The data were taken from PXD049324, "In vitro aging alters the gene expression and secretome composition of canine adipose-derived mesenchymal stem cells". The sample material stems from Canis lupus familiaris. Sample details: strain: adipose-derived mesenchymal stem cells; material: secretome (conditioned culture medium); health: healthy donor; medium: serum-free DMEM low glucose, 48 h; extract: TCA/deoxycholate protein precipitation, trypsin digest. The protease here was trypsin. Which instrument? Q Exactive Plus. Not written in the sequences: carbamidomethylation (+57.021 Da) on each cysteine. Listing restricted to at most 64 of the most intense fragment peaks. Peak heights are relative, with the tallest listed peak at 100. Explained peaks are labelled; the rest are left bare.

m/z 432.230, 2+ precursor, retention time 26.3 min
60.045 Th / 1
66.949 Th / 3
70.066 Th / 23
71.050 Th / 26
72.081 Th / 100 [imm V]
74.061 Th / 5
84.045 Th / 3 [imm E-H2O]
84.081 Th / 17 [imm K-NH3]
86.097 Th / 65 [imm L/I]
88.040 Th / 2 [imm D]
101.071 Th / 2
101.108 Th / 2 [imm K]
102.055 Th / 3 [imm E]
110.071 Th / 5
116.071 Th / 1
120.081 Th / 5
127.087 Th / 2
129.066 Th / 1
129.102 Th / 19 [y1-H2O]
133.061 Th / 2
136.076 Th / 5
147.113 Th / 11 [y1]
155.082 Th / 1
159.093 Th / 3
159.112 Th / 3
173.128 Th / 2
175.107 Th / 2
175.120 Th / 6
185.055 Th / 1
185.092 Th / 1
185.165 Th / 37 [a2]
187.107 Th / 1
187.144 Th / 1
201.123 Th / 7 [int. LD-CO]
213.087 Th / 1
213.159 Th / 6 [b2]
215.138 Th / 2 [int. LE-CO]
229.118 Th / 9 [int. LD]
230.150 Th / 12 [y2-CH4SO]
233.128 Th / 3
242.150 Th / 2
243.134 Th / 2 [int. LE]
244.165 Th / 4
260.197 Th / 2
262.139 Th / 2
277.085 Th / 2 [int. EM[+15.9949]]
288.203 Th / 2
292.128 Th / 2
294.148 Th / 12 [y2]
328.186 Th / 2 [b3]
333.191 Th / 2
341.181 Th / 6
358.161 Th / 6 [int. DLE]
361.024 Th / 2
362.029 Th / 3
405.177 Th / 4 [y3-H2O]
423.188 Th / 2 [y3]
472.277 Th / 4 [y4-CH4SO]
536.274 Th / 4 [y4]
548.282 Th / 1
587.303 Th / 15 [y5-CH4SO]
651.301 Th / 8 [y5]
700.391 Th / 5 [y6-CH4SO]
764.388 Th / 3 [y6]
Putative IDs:
1) VLDLEM[+15.9949]K (almost certain)
Chemical formula: C37H66N8O13S; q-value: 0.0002; Neutral mass: 862.445 Da